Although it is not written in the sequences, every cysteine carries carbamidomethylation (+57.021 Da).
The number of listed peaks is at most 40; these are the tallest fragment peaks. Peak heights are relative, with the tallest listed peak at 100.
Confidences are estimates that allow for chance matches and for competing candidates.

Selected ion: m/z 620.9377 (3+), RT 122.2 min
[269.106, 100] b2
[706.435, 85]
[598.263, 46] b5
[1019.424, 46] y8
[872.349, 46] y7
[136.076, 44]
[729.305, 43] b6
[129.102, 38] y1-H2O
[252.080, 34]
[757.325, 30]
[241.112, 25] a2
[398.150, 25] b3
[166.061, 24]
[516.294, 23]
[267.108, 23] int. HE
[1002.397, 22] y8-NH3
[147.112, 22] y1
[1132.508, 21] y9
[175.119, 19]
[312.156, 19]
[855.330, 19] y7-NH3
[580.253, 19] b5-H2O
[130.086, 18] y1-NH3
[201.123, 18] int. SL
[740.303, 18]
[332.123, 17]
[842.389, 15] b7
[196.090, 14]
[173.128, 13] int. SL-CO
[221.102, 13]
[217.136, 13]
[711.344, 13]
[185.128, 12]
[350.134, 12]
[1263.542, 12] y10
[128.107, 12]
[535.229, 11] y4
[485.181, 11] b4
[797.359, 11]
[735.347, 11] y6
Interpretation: MHESLMLFDSICNNK with a sodium ion in place of a proton (+21.982 Da); the site is not settled (0.90)
Source protein: Guanine nucleotide-binding protein G(o) subunit alpha (Gnao1, P18872)
Species: Mus musculus
Measured neutral mass: 1859.791 Da

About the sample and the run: Sample source (organism): Mus musculus. Sample details: material: whole brain lysate immunoprecipitate; treatment: anti-Gαo IP, GTPγS; dose: 100 µM nucleotide; extract: gel plug in-gel tryptic digest. Proteins were digested with trypsin. Instrument of acquisition: Q Exactive Plus.